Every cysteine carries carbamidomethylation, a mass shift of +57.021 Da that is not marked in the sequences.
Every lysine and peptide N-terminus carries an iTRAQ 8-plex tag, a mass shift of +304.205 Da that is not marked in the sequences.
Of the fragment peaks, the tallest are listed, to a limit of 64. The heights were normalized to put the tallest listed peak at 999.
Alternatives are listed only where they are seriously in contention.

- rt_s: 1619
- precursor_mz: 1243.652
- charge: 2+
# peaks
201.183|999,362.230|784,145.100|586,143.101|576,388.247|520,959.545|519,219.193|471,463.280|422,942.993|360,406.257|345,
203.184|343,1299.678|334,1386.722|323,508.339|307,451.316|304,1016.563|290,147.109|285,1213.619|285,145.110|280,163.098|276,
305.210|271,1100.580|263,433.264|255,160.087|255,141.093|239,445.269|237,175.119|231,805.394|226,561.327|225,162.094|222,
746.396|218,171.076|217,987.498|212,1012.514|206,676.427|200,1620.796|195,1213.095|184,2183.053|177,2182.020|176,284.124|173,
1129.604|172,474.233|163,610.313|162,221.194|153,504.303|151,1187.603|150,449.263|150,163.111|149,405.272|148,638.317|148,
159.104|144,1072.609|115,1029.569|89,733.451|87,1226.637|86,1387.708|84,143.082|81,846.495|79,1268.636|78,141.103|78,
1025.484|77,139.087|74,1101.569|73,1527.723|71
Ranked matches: {"TGP[Oxidation]P[Oxidation]GPSGISGP[Oxidation]P[Oxidation]GP[Oxidation]P[Oxidation]GPAGK": "more likely than not"}
Observed mass: 2485.289 Da
Peak annotations: 451.316 is y1 +K; 508.339 is y2 +G; 676.427 is y4 +PA; 733.451 is y5 +G; 846.495 is y6 +P[Oxidation]; 959.545 is y7 +P[Oxidation]; 1016.563 is y8 +G; 1129.604 is y9 +P[Oxidation]; 1299.678 is y11 +GP[Oxidation]; 1386.722 is y12 +S; 1012.514 is y19++; 406.257 is b1 +T; 463.280 is b2 +G; 746.396 is b5 +P[Oxidation]P[Oxidation]G; 987.498 is b8 +PSG; 1100.580 is b9 +I; 1187.603 is b10 +S; 445.269 is b2-H2O; 1226.637 is b11-H2O; 284.124 is internal GP[Oxidation]P[Oxidation]; 305.210 is whole tag

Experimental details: Species of origin: Homo sapiens. Recorded for this sample: material: uterosacral ligament connective tissue. For digestion, trypsin was used. MS instrument: Q Exactive.